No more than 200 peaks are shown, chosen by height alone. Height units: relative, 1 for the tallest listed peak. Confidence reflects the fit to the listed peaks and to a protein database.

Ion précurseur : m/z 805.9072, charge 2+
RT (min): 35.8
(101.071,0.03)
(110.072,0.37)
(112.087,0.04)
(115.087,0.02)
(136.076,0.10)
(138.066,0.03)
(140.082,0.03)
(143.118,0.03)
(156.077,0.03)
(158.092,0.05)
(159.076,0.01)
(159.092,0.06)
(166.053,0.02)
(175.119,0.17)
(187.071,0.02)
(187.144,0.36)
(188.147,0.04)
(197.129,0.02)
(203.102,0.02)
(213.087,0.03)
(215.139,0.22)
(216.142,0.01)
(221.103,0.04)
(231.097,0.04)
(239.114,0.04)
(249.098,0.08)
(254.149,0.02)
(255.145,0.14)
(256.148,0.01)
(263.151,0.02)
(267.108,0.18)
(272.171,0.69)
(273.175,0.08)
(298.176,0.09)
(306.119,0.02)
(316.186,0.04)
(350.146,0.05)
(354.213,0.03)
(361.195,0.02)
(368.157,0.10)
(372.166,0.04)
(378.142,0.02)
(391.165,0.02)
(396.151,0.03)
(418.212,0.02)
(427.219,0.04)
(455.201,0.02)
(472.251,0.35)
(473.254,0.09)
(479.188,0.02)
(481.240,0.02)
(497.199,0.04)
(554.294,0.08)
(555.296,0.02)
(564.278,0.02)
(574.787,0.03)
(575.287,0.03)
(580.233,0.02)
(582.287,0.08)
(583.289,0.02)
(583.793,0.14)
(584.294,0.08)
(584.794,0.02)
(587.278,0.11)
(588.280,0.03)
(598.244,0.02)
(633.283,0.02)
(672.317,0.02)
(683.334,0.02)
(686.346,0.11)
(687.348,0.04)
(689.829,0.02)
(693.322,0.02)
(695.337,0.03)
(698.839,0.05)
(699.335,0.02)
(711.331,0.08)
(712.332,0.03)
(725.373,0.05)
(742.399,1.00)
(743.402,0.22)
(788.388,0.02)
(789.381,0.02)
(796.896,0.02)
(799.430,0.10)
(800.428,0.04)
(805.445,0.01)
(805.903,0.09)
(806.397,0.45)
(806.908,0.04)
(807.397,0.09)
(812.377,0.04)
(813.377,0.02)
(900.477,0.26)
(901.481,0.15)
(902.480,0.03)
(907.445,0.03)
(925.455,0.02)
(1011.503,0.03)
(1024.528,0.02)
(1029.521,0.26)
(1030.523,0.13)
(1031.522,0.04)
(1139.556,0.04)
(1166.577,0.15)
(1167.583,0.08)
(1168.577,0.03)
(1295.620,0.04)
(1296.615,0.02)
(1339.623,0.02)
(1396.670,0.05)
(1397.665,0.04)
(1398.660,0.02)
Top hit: TLTEHETLVDAEPR
Match probability: 0.99
Modified residues: none | Share of listed intensity explained: 70% | Protein: NAD(P)H-quinone oxidoreductase chain 4 2 (ndhD2, Q31LR3) | Protein positions: 451-464 | Protein's organism: Synechococcus elongatus | Observed mass: 1609.800 Da | Order not fixed by the main ion series: T1-L2, A11-E12
Ions assigned: [(110.072, "imm(H)"), (112.087, "imm(R-NH3)"), (158.092, "y1-NH3"), (159.076, "int. DA-CO"), (175.119, "y1"), (187.071, "int. DA"), (187.144, "a2"), (188.147, "a2 iso1"), (197.129, "b2-H2O"), (203.102, "int. TE-CO"), (213.087, "int. TE-H2O"), (215.139, "b2"), (216.142, "b2 iso1"), (231.097, "int. TE"), (239.114, "int. EH-CO"), (249.098, "int. EH-H2O"), (255.145, "y2-NH3"), (256.148, "y2-NH3 iso1"), (267.108, "int. EH"), (272.171, "y2"), (273.175, "y2 iso1"), (298.176, "b3-H2O"), (316.186, "b3"), (350.146, "int. TEH-H2O"), (368.157, "int. TEH"), (378.142, "int. EHE-H2O"), (396.151, "int. EHE"), (427.219, "b4-H2O"), (472.251, "y4"), (473.254, "y4 iso1"), (481.240, "int. LTEH"), (497.199, "int. TEHE"), (554.294, "a5"), (555.296, "a5 iso1"), (564.278, "b5-H2O"), (574.787, "y10-H2O²⁺"), (575.287, "y10-H2O²⁺ iso1"), (582.287, "b5"), (583.289, "b5 iso1"), (583.793, "y10²⁺"), (584.294, "y10²⁺ iso1"), (584.794, "y10²⁺ iso2"), (587.278, "y5"), (588.280, "y5 iso1"), (683.334, "a6"), (686.346, "y6"), (687.348, "y6 iso1"), (689.829, "y12-H2O²⁺"), (693.322, "b6-H2O"), (698.839, "y12²⁺"), (699.335, "y12²⁺ iso1"), (711.331, "b6"), (712.332, "b6 iso1"), (796.896, "precursor-H2O²⁺"), (799.430, "y7"), (800.428, "y7 iso1"), (805.903, "precursor²⁺"), (812.377, "b7"), (813.377, "b7 iso1"), (900.477, "y8"), (901.481, "y8 iso1"), (902.480, "y8 iso2"), (907.445, "b8-H2O"), (925.455, "b8"), (1011.503, "y9-H2O"), (1024.528, "b9"), (1029.521, "y9"), (1030.523, "y9 iso1"), (1031.522, "y9 iso2"), (1139.556, "b10"), (1166.577, "y10"), (1167.583, "y10 iso1"), (1168.577, "y10 iso2"), (1295.620, "y11"), (1296.615, "y11 iso1"), (1396.670, "y12"), (1397.665, "y12 iso1"), (1398.660, "y12 iso2")]

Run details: The sample was prepared from Synechococcus elongatus PCC 7942 = FACHB-805. Digestion protease: trypsin. Data were collected on Q Exactive.